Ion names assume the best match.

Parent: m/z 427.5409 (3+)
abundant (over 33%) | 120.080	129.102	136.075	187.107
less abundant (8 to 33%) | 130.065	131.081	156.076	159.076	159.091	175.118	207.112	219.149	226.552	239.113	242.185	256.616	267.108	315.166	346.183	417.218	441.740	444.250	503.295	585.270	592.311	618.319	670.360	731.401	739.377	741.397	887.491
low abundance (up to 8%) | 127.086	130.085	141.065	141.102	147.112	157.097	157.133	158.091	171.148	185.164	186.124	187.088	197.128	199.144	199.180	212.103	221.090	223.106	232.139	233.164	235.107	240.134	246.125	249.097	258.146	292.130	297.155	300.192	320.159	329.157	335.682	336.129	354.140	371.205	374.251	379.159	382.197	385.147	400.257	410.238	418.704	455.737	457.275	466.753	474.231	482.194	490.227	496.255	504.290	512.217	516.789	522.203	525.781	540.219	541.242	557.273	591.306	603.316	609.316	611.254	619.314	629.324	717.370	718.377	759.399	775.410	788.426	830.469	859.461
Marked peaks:
* 175.118 = y_1 +R
* 232.139 = y_2 +G
* 346.183 = y_3 +N
* 417.218 = y_4 +A
* 557.273 = y_6 +T(-18.01)G
* 670.360 = y_7 +L
* 335.682 = y_7^2
* 741.397 = y_8 +A
* 371.205 = y_8^2
* 267.108 = b_2 +HE
* 354.140 = b_3 +S
* 540.219 = b_4 +W
* 611.254 = b_5 +A
* 158.091 = y_1-17
* 329.157 = y_3-17
* 249.097 = b_2-18
* 336.129 = b_3-18
* 522.203 = b_4-18
* 239.113 = a_2
* 159.091 = immonium W
Suggested sequence: HESWALT(-18.01)GANGR 90%
Mods: dehydration on T7
Formula: C55H81N19O17
Explained intensity: 18%
Backbone bonds with an ion: 9 of 11
Protein match: 2-oxoacid:ferredoxin oxidoreductase, alpha subunit (Ferpe_0349, H9UAE7)
Residues: 194-205
Taxon: Fervidobacterium pennivorans
Order taken from the database: H1-E2, T7-G8

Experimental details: The origin of the sample is Fervidobacterium pennivorans DSM 9078. The sample: strain: DSM 9078; genome: CP003260. Enzyme: trypsin. Source instrument: Orbitrap Exploris 480.